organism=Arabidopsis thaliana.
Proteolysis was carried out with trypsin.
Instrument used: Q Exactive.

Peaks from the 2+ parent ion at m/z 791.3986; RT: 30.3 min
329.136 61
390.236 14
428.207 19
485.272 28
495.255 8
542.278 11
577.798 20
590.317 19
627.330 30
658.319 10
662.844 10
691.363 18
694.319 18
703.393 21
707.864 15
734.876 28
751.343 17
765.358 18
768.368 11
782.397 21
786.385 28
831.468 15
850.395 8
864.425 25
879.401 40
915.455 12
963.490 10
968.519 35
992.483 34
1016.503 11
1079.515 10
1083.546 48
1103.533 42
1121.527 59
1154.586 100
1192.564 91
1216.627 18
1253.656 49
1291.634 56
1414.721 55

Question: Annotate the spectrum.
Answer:
390.236,y4
542.278,y10^2+
577.798,y11^2+
590.317,y6
627.330,y12^2+
662.844,y13^2+
691.363,y14^2+
734.876,y15^2+
751.343,b8
782.397,prec-18^2+
831.468,y8
879.401,b9
968.519,y9
992.483,b10
1083.546,y10
1121.527,b11
1154.586,y11
1192.564,b12
1253.656,y12
1291.634,b13

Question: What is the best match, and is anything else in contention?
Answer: {"(+42.01)-ASGAVADHQIEAVSGK": 0.99}